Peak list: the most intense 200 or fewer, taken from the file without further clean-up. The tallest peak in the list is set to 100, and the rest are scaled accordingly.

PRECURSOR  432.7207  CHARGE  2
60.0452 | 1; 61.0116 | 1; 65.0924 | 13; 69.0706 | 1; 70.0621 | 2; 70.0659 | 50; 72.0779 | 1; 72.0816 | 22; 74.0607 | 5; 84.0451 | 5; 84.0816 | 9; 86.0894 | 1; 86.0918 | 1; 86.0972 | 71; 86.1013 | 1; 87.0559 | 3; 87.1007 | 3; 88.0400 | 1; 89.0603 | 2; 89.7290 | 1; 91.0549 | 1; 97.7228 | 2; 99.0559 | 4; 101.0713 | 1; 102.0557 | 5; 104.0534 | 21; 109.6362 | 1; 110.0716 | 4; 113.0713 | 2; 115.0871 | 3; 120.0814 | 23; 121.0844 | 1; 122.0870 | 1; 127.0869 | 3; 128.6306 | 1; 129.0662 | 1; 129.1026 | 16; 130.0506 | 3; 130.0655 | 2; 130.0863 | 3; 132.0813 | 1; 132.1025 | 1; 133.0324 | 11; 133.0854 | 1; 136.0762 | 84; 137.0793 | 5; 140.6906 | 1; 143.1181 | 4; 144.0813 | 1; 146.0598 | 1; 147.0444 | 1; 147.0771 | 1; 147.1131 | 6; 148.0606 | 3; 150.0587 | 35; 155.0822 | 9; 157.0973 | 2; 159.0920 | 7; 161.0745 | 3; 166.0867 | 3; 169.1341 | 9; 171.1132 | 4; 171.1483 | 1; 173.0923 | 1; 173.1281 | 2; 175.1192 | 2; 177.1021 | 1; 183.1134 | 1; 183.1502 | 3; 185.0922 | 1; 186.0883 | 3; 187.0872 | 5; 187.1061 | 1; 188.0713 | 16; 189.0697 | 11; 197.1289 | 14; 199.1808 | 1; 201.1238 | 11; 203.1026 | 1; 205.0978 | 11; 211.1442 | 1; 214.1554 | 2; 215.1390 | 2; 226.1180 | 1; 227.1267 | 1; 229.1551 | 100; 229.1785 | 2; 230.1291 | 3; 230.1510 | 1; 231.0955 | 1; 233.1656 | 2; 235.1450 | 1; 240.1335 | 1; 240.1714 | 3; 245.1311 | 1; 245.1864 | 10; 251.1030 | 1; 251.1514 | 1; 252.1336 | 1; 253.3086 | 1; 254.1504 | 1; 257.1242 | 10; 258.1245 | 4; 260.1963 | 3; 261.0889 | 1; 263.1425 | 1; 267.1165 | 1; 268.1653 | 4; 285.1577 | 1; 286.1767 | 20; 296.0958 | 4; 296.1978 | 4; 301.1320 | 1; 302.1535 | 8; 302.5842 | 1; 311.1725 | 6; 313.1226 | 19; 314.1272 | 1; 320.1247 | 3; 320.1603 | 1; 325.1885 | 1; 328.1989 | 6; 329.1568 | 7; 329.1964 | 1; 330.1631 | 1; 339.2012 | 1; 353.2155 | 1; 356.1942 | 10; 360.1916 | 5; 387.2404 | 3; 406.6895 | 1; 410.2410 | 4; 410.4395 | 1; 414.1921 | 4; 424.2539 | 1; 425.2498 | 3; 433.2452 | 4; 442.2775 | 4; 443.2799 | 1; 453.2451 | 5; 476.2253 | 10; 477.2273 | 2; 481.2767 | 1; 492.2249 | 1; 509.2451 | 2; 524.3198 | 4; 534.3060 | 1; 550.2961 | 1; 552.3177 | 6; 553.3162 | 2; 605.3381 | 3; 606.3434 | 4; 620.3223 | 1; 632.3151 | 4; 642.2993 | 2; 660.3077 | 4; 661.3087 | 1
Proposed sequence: VGAGAPVYM, 0.75
Neutral mass: 863.427 Da
Fragment ions: 150.0587 y1, 313.1226 y2, 509.2451 y4, 157.0973 b2, 285.1577 b4, 356.1942 b5, 453.2451 b6, 552.3177 b7, 534.3060 b7-H2O, 129.1026 a2, 328.1989 a5, 425.2498 a6, 524.3198 a7, 186.0883 internal GAG, 226.1180 internal GAP, 257.1242 internal GAGA, 268.1653 internal APV, 325.1885 internal GAPV, 360.1916 internal PVY, 70.0659 imm(P), 72.0816 imm(V), 104.0534 imm(M), 136.0762 imm(Y), 137.0793 imm(Y) M+1, 314.1272 y2 M+1, 553.3162 b7 M+1

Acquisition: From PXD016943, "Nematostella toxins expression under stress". Sample source (organism): Nematostella vectensis. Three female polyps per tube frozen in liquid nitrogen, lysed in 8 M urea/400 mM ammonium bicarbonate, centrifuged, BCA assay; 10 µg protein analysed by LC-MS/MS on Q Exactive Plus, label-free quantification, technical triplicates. The sample: material: whole polyps (3 females pooled); strain: North Carolina population; treatment: control (20 °C, normal conditions). For digestion, trypsin was used. Fragmented using HCD.